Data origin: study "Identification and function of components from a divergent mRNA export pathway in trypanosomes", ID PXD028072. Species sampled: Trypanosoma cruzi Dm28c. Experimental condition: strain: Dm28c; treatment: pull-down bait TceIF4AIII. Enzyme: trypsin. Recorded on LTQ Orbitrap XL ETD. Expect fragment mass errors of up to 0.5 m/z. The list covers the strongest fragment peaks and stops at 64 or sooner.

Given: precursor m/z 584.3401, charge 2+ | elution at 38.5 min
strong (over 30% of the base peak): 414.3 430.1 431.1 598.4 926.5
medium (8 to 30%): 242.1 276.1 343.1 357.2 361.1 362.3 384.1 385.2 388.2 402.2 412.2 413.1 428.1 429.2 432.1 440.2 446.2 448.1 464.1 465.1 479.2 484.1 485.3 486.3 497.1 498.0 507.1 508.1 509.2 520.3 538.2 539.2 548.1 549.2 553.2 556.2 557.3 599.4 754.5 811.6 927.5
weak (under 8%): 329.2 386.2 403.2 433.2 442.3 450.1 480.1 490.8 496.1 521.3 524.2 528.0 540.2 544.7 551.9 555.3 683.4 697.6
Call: LQDGGVLAPAVK
Estimated confidence: 99%
Bond coverage: 7 of 11; Species: Trypanosoma cruzi; Neutral mass: 1166.666 Da
Peak identities: 485.3 [y5], 598.4 [y6], 697.6 [y7], 754.5 [y8], 811.6 [y9], 926.5 [y10], 528.0 [y11²⁺], 242.1 [b2], 357.2 [b3], 683.4 [b7], 329.2 [a3], 414.3 [y4 or b4], 486.3 [y5 M+1], 599.4 [y6 M+1], 927.5 [y10 M+1]